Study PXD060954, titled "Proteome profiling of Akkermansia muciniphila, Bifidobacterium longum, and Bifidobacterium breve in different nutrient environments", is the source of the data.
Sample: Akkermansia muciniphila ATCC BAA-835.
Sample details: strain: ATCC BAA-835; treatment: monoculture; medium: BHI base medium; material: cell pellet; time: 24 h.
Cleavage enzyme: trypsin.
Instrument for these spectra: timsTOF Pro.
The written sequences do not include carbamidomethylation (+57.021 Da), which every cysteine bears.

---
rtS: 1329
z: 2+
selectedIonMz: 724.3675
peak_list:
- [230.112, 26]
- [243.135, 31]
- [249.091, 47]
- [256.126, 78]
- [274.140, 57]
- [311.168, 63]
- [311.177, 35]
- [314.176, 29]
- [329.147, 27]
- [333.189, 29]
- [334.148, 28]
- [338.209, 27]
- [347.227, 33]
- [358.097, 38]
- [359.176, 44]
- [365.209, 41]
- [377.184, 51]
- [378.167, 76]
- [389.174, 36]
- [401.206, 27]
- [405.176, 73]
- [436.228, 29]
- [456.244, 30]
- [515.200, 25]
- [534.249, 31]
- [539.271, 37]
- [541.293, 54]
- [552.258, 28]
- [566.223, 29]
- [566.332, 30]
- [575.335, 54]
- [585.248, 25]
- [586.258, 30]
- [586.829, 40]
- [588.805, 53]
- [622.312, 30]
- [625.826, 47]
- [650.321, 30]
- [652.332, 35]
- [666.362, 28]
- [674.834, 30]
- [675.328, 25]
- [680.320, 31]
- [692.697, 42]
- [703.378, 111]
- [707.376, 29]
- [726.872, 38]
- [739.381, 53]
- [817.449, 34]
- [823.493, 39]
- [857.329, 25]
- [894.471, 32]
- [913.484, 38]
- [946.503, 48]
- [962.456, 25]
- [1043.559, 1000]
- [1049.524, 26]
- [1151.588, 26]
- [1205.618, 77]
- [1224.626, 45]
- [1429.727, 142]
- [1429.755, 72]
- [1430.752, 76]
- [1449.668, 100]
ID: VSSMPELEDLLSK (prob. 99%)
PTMs: none
Elemental formula: C62H106N14O23S
Mass error: -4.9 ppm
Bond coverage: 7 of 12
Source protein: tRNA-dihydrouridine synthase (Amuc_1587, B2ULM0)
Organism: Akkermansia muciniphila
Measured neutral mass: 1446.720 Da
Assignments:
- b(3)-H2O, 256.126
- b(3), 274.140
- y(3), 347.227
- a(4), 377.184
- b(4), 405.176
- y(5), 575.335
- y(11)-H2O 2+, 622.312
- y(12) 2+, 674.834
- y(7), 817.449
- y(8), 946.503
- y(9), 1043.559